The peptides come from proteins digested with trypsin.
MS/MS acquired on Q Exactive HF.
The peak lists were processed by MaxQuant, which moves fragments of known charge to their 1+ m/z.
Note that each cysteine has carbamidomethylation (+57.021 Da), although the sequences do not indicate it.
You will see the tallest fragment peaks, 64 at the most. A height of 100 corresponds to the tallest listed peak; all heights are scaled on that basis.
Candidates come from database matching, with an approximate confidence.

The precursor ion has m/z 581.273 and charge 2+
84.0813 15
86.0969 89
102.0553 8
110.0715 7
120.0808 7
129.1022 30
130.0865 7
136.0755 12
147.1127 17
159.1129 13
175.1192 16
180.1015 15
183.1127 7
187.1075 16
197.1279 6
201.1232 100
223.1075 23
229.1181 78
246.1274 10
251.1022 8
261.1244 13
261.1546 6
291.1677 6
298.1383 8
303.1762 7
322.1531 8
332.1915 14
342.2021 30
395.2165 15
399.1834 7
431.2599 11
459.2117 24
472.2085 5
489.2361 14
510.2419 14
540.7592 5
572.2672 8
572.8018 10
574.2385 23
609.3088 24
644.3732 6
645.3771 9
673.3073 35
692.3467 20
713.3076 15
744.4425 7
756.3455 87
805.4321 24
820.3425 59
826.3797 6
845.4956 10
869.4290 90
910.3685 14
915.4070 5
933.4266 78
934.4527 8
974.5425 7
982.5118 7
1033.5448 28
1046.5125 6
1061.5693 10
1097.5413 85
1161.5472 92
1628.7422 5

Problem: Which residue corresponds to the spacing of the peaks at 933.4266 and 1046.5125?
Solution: The gap equals 113.0859 and corresponds to leucine or isoleucine (L/I), which has a residue mass of 113.0841.

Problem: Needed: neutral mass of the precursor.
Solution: 1160.531 Da. Working: subtract the proton mass 1.00728 from the m/z, then multiply by 2.

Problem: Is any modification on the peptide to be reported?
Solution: Yes, it carries oxidation on M4 and oxidation on M8.

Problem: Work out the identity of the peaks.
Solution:
y1 175.1192
y2 322.1531
y3 459.2117
y4 574.2385
y5 673.3073
y6 820.3425
y7 933.4266
y8 1046.5125
b2 229.1181
b3 342.2021
b4 489.2361
y3-CH4SO 395.2165
y4-CH4SO 510.2419
y5-CH4SO 609.3088
y6-CH4SO 756.3455
y7-CH4SO 869.4290
y7-H2O 915.4070
y8-CH4SO 982.5118
a2 201.1232
precursor-H2O^2 572.2672
internal IM[Oxidation] 261.1244
L/I immonium 86.0969
H immonium 110.0715

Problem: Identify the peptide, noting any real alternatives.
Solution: {"DIIM[Oxidation]VDHM[Oxidation]R": "confident"}

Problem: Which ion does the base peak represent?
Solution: m/z 201.1232 is assigned as a2, that is, the first 2 residues (DI), charge 1+, minus CO.

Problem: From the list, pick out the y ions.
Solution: y1, y2, y3, y4, y5, y6, y7 and y8.